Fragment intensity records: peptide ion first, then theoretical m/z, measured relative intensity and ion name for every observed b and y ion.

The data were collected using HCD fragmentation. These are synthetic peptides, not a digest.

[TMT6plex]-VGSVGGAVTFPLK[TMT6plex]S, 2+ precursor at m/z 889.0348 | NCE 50
peak 329.239 I=100 = b1
peak 386.260 I=88 = b2
peak 463.308 I=30 = y2
peak 473.292 I=100 = b3
peak 572.361 I=26 = b4
peak 576.392 I=8 = y3
peak 629.382 I=30 = b5
peak 673.445 I=17 = y4
peak 686.403 I=72 = b6
peak 757.441 I=51 = b7
peak 820.513 I=2 = y5
peak 856.509 I=13 = b8
peak 957.557 I=4 = b9

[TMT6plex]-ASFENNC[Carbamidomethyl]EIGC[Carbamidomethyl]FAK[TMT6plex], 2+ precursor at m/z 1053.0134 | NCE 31
peak 301.207 I=38 = b1
peak 376.276 I=71 = y1
peak 388.239 I=24 = b2
peak 447.313 I=38 = y2
peak 535.308 I=25 = b3
peak 594.381 I=32 = y3
peak 664.350 I=54 = b4
peak 754.412 I=21 = y4
peak 778.393 I=27 = b5
peak 811.433 I=100 = y5
peak 892.436 I=23 = b6
peak 924.517 I=46 = y6
peak 1181.509 I=53 = b8
peak 1213.591 I=25 = y8
peak 1294.594 I=46 = b9
peak 1327.634 I=22 = y9
peak 1351.615 I=11 = b10
peak 1441.677 I=33 = y10
peak 1511.646 I=10 = b11
peak 1570.719 I=17 = y11
peak 1658.714 I=13 = b12
peak 1729.751 I=18 = b13
peak 1804.820 I=21 = y13

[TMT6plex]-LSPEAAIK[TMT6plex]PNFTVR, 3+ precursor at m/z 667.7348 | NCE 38
peak 175.119 I=85 = y1
peak 274.187 I=9 = y2
peak 343.254 I=84 = b1
peak 375.235 I=6 = y3
peak 430.286 I=80 = b2
peak 522.303 I=7 = y4
peak 545.832 I=19 = y7^2+
peak 602.374 I=14 = y8^2+
peak 634.903 I=100 = b8^2+
peak 636.346 I=5 = y5
peak 637.893 I=13 = y9^2+
peak 656.382 I=38 = b4
peak 673.411 I=32 = y10^2+
peak 727.419 I=27 = b5
peak 733.399 I=77 = y6
peak 737.933 I=5 = y11^2+
peak 740.450 I=13 = b10^2+
peak 786.459 I=55 = y12^2+
peak 798.456 I=28 = b6
peak 813.985 I=9 = b11^2+
peak 829.975 I=49 = y13^2+
peak 864.508 I=12 = b12^2+
peak 911.540 I=14 = b7
peak 914.043 I=14 = b13^2+
peak 1090.657 I=13 = y7
peak 1203.741 I=8 = y8
peak 1274.778 I=7 = y9
peak 1345.815 I=4 = y10
peak 1474.858 I=2 = y11
peak 1571.911 I=4 = y12

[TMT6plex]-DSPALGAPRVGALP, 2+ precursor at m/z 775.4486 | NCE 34
peak 116.071 I=21 = y1
peak 229.155 I=9 = y2
peak 345.197 I=100 = b1
peak 432.229 I=62 = b2
peak 529.282 I=4 = b3
peak 547.811 I=22 = b9^2+
peak 597.346 I=2 = b10^2+
peak 600.319 I=25 = b4
peak 603.354 I=1 = y13^2+
peak 612.383 I=2 = y6
peak 625.856 I=6 = b11^2+
peak 661.375 I=37 = b12^2+
peak 709.436 I=19 = y7
peak 713.403 I=23 = b5
peak 717.917 I=76 = b13^2+
peak 770.425 I=19 = b6
peak 780.473 I=7 = y8
peak 837.494 I=31 = y9
peak 841.462 I=53 = b7
peak 950.578 I=11 = y10
peak 1021.615 I=10 = y11
peak 1118.668 I=46 = y12
peak 1205.700 I=42 = y13
peak 1321.743 I=5 = b12

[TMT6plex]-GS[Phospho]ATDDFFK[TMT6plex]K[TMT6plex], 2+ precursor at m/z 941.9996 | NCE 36
peak 287.192 I=55 = b1
peak 376.276 I=100 = y1
peak 454.190 I=7 = b2
peak 571.852 I=26 = y5^2+
peak 733.534 I=51 = y2
peak 880.602 I=26 = y3
peak 1027.670 I=60 = y4
peak 1142.697 I=34 = y5
peak 1257.724 I=11 = y6
peak 1429.809 I=8 = y8

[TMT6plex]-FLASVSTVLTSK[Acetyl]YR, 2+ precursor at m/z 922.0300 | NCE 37
peak 175.119 I=38 = y1
peak 338.182 I=12 = y2
peak 377.239 I=100 = b1
peak 490.323 I=67 = b2
peak 561.360 I=38 = b3
peak 648.392 I=46 = b4
peak 696.367 I=8 = y5
peak 747.460 I=18 = b5
peak 809.452 I=9 = y6
peak 834.492 I=8 = b6
peak 935.540 I=12 = b7
peak 1009.568 I=10 = y8
peak 1034.608 I=13 = b8
peak 1096.600 I=27 = y9
peak 1195.668 I=14 = y10
peak 1282.700 I=25 = y11
peak 1353.737 I=25 = y12
peak 1466.821 I=11 = y13

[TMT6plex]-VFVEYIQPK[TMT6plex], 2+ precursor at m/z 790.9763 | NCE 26
peak 329.239 I=37 = b1
peak 376.276 I=6 = y1
peak 473.328 I=100 = y2
peak 476.307 I=21 = b2
peak 575.375 I=25 = b3
peak 601.387 I=25 = y3
peak 704.418 I=32 = b4
peak 714.471 I=15 = y4
peak 867.481 I=28 = b5
peak 877.534 I=21 = y5
peak 980.565 I=34 = b6
peak 1006.577 I=24 = y6
peak 1105.646 I=13 = y7
peak 1108.624 I=56 = b7
peak 1252.714 I=31 = y8

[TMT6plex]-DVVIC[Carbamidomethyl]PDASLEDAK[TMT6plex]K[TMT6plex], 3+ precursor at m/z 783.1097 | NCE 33
peak 345.197 I=60 = b1
peak 376.276 I=49 = y1
peak 402.789 I=100 = y3^2+
peak 444.266 I=58 = b2
peak 460.302 I=35 = y4^2+
peak 524.824 I=11 = y5^2+
peak 543.334 I=86 = b3
peak 624.882 I=6 = y7^2+
peak 656.418 I=72 = b4
peak 660.400 I=82 = y8^2+
peak 733.534 I=6 = y2
peak 766.440 I=61 = y10^2+
peak 804.571 I=24 = y3
peak 816.449 I=66 = b5
peak 846.456 I=71 = y11^2+
peak 902.998 I=41 = y12^2+
peak 919.598 I=20 = y4
peak 952.532 I=33 = y13^2+
peak 986.527 I=10 = b14^2+
peak 1002.066 I=28 = y14^2+
peak 1028.528 I=35 = b7
peak 1048.640 I=20 = y5
peak 1161.724 I=7 = y6
peak 1531.873 I=8 = y10
peak 1543.751 I=10 = b12

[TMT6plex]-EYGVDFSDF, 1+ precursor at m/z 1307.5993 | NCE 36
peak 166.086 I=1 = y1
peak 281.113 I=2 = y2
peak 359.213 I=86 = b1
peak 522.276 I=44 = b2
peak 579.298 I=89 = b3
peak 678.366 I=22 = b4
peak 793.393 I=100 = b5
peak 940.461 I=8 = b6
peak 1027.493 I=4 = b7
peak 1142.520 I=12 = b8

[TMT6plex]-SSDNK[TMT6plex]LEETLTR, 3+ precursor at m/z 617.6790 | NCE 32
peak 175.119 I=50 = y1
peak 276.167 I=4 = y2
peak 317.202 I=7 = b1
peak 389.251 I=3 = y3
peak 404.234 I=3 = b2
peak 490.298 I=24 = y4
peak 495.785 I=21 = b5^2+
peak 519.261 I=62 = b3
peak 552.327 I=24 = b6^2+
peak 609.866 I=5 = y8^2+
peak 616.848 I=35 = b7^2+
peak 619.341 I=13 = y5
peak 666.888 I=100 = y9^2+
peak 681.369 I=47 = b8^2+
peak 724.401 I=4 = y10^2+
peak 731.893 I=32 = b9^2+
peak 748.384 I=5 = y6
peak 767.917 I=10 = y11^2+
peak 788.435 I=22 = b10^2+
peak 838.959 I=32 = b11^2+
peak 861.468 I=6 = y7

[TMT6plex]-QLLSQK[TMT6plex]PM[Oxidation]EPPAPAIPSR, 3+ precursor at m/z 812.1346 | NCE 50
peak 175.119 I=40 = y1
peak 262.151 I=4 = y2
peak 358.229 I=100 = b1
peak 359.204 I=30 = y3
peak 471.313 I=59 = b2
peak 543.325 I=3 = y5
peak 578.876 I=10 = b6^2+
peak 584.397 I=29 = b3
peak 627.403 I=2 = b7^2+
peak 640.378 I=15 = y6
peak 671.429 I=17 = b4
peak 711.415 I=5 = y7
peak 799.488 I=13 = b5
peak 808.468 I=9 = y8
peak 882.487 I=2 = y14^2+
peak 905.520 I=36 = y9
peak 1034.563 I=1 = y10